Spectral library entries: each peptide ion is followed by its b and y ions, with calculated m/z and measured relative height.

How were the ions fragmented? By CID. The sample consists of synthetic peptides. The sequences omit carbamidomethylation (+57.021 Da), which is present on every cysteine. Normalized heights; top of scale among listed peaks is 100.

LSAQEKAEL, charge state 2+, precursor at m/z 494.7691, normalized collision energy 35
201.1234: 28 <b2>, 261.1445: 6 <y2>,
272.1605: 2 <b3>, 295.1632: 1 <y5++>,
329.1819: 5 <b6++>, 332.1816: 3 <y3>,
359.1925: 2 <y6++>, 364.7005: 3 <b7++>,
394.7111: 31 <y7++>, 400.2191: 13 <b4>,
429.2218: 100 <b8++>, 438.2271: 7 <y8++>,
460.2766: 15 <y4>, 529.2617: 11 <b5>,
589.3192: 33 <y5>, 657.3566: 15 <b6>,
717.3777: 27 <y6>, 728.3937: 29 <b7>,
788.4149: 65 <y7>, 857.4363: 76 <b8>,
875.4469: 21 <y8>

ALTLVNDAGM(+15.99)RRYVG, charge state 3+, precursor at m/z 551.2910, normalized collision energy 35
175.1077: 1 <y2>, 185.1284: 8 <b2>,
286.1761: 6 <b3>, 338.1711: 1 <y3>,
399.2080: 4 <y6++>, 399.2602: 4 <b4>,
427.7187: 2 <y7++>, 463.2373: 33 <y8++>,
494.2722: 4 <y4>, 498.3286: 7 <b5>,
520.7507: 14 <y9++>, 577.7722: 42 <y10++>,
579.8004: 1 <b11++>, 612.3715: 3 <b6>,
627.3064: 58 <y11++>, 650.3733: 1 <y5>,
657.8510: 2 <b12++>, 683.8484: 45 <y12++>,
727.3985: 4 <b7>, 734.3723: 100 <y13++>,
739.3826: 22 <b13++>, 797.4087: 2 <y6>,
798.4356: 1 <b8>, 854.4301: 3 <y7>,
855.4570: 3 <b9>, 925.4672: 1 <y8>,
1002.4924: 1 <b10>, 1040.4941: 1 <y9>

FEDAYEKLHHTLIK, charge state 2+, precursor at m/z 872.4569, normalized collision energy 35
260.1969: 4 <y2>, 277.1183: 5 <b2>,
373.2809: 3 <y3>, 392.1452: 11 <b3>,
431.2689: 1 <y7++>, 442.1953: 3 <b7++>,
463.1823: 4 <b4>, 474.3286: 15 <y4>,
495.3164: 5 <y8++>, 567.2667: 6 <b9++>,
611.3875: 38 <y5>, 626.2457: 9 <b5>,
635.7962: 4 <b10++>, 641.3693: 2 <y10++>,
676.8879: 34 <y11++>, 686.3200: 30 <b11++>,
734.4014: 60 <y12++>, 742.8621: 29 <b12++>,
748.4464: 44 <y6>, 755.2883: 11 <b6>,
798.9227: 2 <y13++>, 799.4041: 100 <b13++>,
861.5305: 27 <y7>, 883.3832: 5 <b7>,
989.6255: 34 <y8>, 996.4673: 37 <b8>,
1118.6681: 25 <y9>, 1133.5262: 38 <b9>,
1270.5851: 30 <b10>, 1281.7313: 13 <y10>,
1371.6328: 12 <b11>, 1467.7954: 2 <y12>,
1484.7168: 17 <b12>, 1597.8009: 2 <b13>

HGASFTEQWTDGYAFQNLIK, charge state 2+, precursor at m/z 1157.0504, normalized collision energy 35
353.1568: 1 <b4>, 373.2809: 2 <y3>,
487.3239: 5 <y4>, 500.2252: 2 <b5>,
573.2542: 1 <b10++>, 601.2729: 4 <b6>,
615.3824: 7 <y5>, 635.3273: 1 <y11++>,
659.2784: 2 <b12++>, 728.3670: 1 <y12++>,
730.3155: 14 <b7>, 740.8101: 4 <b13++>,
762.4509: 17 <y6>, 776.3286: 5 <b14++>,
792.3963: 1 <y13++>, 833.4880: 27 <y7>,
849.8628: 1 <b15++>, 858.3741: 24 <b8>,
907.4414: 6 <y15++>, 913.8921: 5 <b16++>,
970.9136: 6 <b17++>, 996.5513: 10 <y8>,
1024.4916: 5 <y17++>, 1027.4556: 41 <b18++>,
1044.4534: 27 <b9>, 1053.5728: 100 <y9>,
1060.0101: 8 <y18++>, 1083.9976: 9 <b19++>,
1088.5209: 10 <y19++>, 1145.5011: 9 <b10>,
1168.5997: 19 <y10>, 1260.5280: 83 <b11>,
1269.6473: 31 <y11>, 1317.5494: 8 <b12>,
1455.7267: 34 <y12>, 1480.6128: 32 <b13>,
1551.6499: 27 <b14>, 1583.7853: 13 <y13>,
1698.7183: 17 <b15>, 1712.8279: 7 <y14>,
1813.8755: 11 <y15>, 1826.7769: 9 <b16>,
1940.8198: 6 <b17>, 1960.9440: 7 <y16>

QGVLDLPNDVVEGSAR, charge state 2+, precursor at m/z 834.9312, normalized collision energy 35
246.1561: 1 <y2>, 285.1557: 4 <b3>,
333.1881: 1 <y3>, 390.2096: 5 <y4>,
398.2398: 2 <b4>, 473.7331: 1 <y9++>,
513.2667: 6 <b5>, 519.2521: 8 <y5>,
522.2595: 2 <y10++>, 578.8015: 3 <y11++>,
618.3206: 9 <y6>, 626.3508: 8 <b6>,
636.3149: 1 <y12++>, 692.8570: 2 <y13++>,
717.3890: 6 <y7>, 723.4036: 1 <b7>,
742.3912: 1 <y14++>, 837.4465: 1 <b8>,
946.4589: 3 <y9>, 952.4734: 2 <b9>,
1043.5116: 100 <y10>, 1051.5419: 2 <b10>,
1150.6102: 2 <b11>, 1156.5957: 25 <y11>,
1271.6227: 15 <y12>, 1279.6528: 2 <b12>,
1336.6743: 1 <b13>, 1384.7067: 11 <y13>,
1423.7063: 1 <b14>, 1483.7751: 1 <y14>,
1494.7434: 1 <b15>, 1540.7965: 1 <y15>

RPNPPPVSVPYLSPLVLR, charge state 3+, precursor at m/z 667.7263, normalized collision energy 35
194.1394: 1 <y3++>, 233.1321: 1 <b4++>,
254.1611: 2 <b2>, 281.6584: 1 <b5++>,
288.2030: 1 <y2>, 299.2078: 1 <y5++>,
330.1848: 1 <b6++>, 368.2041: 1 <b3>,
379.7190: 1 <b7++>, 387.2714: 1 <y3>,
399.2658: 1 <y7++>, 423.2350: 5 <b8++>,
465.2568: 2 <b4>, 472.7693: 29 <b9++>,
480.7975: 1 <y8++>, 500.3555: 1 <y4>,
521.2957: 7 <b10++>, 529.3239: 100 <y9++>,
562.3096: 1 <b5>, 578.8581: 6 <y10++>,
597.4083: 17 <y5>, 602.8273: 12 <b11++>,
622.3741: 2 <y11++>, 659.3624: 33 <b6>,
659.3693: 33 <b12++>, 684.4403: 27 <y6>,
702.8853: 20 <b13++>, 720.4347: 1 <y13++>,
751.4117: 1 <b14++>, 758.4308: 3 <b7>,
797.5244: 10 <y7>, 807.9537: 1 <b15++>,
817.4874: 1 <y15++>, 845.4628: 9 <b8>,
857.4880: 4 <b16++>, 874.5089: 1 <y16++>,
914.0300: 1 <b17++>, 923.0353: 1 <y17++>,
944.5312: 63 <b9>, 960.5877: 6 <y8>,
1041.5840: 1 <b10>, 1057.6405: 55 <y9>,
1156.7089: 1 <y10>, 1204.6473: 1 <b11>,
1243.7408: 1 <y11>, 1317.7313: 1 <b12>,
1404.7634: 1 <b13>